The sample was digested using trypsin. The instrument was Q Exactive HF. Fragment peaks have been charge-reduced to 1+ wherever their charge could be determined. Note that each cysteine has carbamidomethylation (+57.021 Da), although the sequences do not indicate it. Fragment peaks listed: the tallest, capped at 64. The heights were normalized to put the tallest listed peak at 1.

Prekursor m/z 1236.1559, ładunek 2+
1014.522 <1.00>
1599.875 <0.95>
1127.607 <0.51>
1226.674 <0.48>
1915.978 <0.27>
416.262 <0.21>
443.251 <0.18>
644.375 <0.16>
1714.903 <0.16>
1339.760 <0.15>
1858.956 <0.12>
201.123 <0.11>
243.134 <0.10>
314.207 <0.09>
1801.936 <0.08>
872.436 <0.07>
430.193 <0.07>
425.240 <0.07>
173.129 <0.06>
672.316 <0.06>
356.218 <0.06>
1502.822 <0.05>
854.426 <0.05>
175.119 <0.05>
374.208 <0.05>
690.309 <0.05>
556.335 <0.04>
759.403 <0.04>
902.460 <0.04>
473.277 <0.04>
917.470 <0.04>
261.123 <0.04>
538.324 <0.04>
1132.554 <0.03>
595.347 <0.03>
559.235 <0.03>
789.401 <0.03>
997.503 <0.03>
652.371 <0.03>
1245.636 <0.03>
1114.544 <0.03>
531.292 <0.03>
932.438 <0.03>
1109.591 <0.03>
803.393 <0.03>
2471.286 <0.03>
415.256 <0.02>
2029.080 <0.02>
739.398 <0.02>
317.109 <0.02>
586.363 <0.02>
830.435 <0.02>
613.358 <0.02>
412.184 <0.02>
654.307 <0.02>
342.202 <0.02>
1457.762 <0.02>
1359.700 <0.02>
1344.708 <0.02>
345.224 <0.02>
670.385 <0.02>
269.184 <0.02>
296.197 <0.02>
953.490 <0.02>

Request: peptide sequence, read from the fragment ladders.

At charge 2+, a precursor m/z of 1236.1559 gives a neutral mass of 2470.297 Da.

With water plus a proton (19.018) as the starting point, the y ladder from the C-terminus reads:
y1 175.119: +156.101 = R
y3 345.224: +170.105 = maybe A + V, or G + L/I; order not shown
y4 416.262: +71.038 = A
y5 531.292: +115.030 = D
y6 644.375: +113.083 = L/I
y7 759.403: +115.028 = D
y8 830.435: +71.032 = A
y9 917.470: +87.035 = S
y10 1014.522: +97.052 = P
y11 1127.607: +113.085 = L/I
y12 1226.674: +99.067 = V
y13 1339.760: +113.086 = L/I
y14 1502.822: +163.062 = Y
y15 1599.875: +97.053 = P
y16 1714.903: +115.028 = D
y17 1801.936: +87.033 = S
y18 1858.956: +57.020 = G
y19 1915.978: +57.022 = G
y20 2029.080: +113.102 = L/I
MH+ exceeds the last y ion by 442.22, corresponding to a stretch that the mass alone does not identify

b ladder from the N-terminus, baseline proton = 1.007:
b2 201.123: +200.116 = maybe L/I + S, or T + V; order not shown
b3 314.207: +113.084 = L/I
b4 443.251: +129.044 = E
b5 556.335: +113.084 = L/I
b6 613.358: +57.023 = G
b 872.436: +259.078 = a stretch that the mass alone does not identify
b 1132.554: +260.118 = maybe L/I + M(+15.99), or P + Y; order not shown
b 1245.636: +113.082 = L/I
b 1344.708: +99.072 = V

Partial sequence: <gap 200.116>LELGGSDPYLVLPSADLDA<gap 170.105>R. Read L as L or I.

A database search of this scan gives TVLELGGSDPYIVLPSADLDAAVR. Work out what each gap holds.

The gap of 200.116 is TV, calculated 200.116.
The gap of 170.105 is AV, calculated 170.106.
Calculated mass 2470.296 Da; observed 2470.297 Da.

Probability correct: 99%
What each peak is: y1 175.119, y3 345.224, y4 416.262, y5 531.292, y6 644.375, y7 759.403, y8 830.435, y9 917.470, y10 1014.522, y11 1127.607, y12 1226.674, y13 1339.760, y14 1502.822, y15 1599.875, y16 1714.903, y17 1801.936, y18 1858.956, y19 1915.978, y20 2029.080, b2 201.123, b3 314.207, b4 443.251, b5 556.335, b6 613.358, b9 872.436, b11 1132.554, b12 1245.636, b13 1344.708, y10-NH3 997.503, y11-H2O 1109.591, b3-H2O 296.197, b4-H2O 425.240, b5-H2O 538.324, b6-H2O 595.347, b7-H2O 652.371, b8-H2O 739.398, b9-H2O 854.426, b11-H2O 1114.544, a2 173.129, a4 415.256, int. LE 243.134, int. PY 261.123, int. GGSD 317.109, int. VLE 342.202, int. LEL 356.218, int. PYI 374.208, int. PYIV 473.277, int. PYIVL 586.363